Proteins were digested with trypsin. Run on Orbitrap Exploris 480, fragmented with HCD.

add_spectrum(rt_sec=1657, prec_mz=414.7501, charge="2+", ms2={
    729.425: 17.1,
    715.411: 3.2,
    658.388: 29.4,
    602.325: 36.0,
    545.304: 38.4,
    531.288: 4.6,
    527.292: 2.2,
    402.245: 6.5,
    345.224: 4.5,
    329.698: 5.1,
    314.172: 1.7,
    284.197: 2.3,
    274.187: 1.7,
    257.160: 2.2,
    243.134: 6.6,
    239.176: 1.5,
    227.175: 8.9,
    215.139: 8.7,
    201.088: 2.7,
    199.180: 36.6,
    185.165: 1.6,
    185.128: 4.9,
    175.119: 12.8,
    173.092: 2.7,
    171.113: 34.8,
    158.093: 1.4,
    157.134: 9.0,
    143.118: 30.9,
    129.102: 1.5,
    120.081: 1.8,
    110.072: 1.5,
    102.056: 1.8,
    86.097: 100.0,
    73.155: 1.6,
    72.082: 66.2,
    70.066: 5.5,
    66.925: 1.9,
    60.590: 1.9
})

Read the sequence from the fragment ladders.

The precursor at m/z 414.7501 with charge 2+ has a neutral mass of 827.486 Da.

y ladder from the C-terminus, baseline water + proton = 19.018:
y1 175.119: +156.101 = R
y3 345.224: +170.105 = a mass that would fit A + V, or G + L/I
y4 402.245: +57.021 = G
y5 531.288: +129.043 = E
y6 602.325: +71.037 = A
y7 715.411: +113.086 = L/I
End of the y ladder to MH+: 113.08 = L/I

From these steps alone: LLAEG<170.105>R. L = Leu or Ile.

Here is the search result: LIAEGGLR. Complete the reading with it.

GL weighs 170.106, for the gap of 170.105.
Total: 827.487 Da calculated, 827.486 Da from the precursor.

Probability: 0.98
Peak assignments:
ion	m/z
y1	175.12
y3	345.22
y4	402.25
y5	531.29
y6	602.33
y7	715.41
b2	227.18
y1-NH3	158.09
a2	199.18
internal IA-CO	157.13
internal AE-CO	173.09
internal IA	185.13
internal AE	201.09
internal IAE	314.17
Imm-L/I	86.10
Imm-E	102.06
Probable co-eluting peptide: VAIEAAVR [z=2] - b2 171.11, y2 274.19, b3 284.20, y5 545.30, y6 658.39, y7 729.43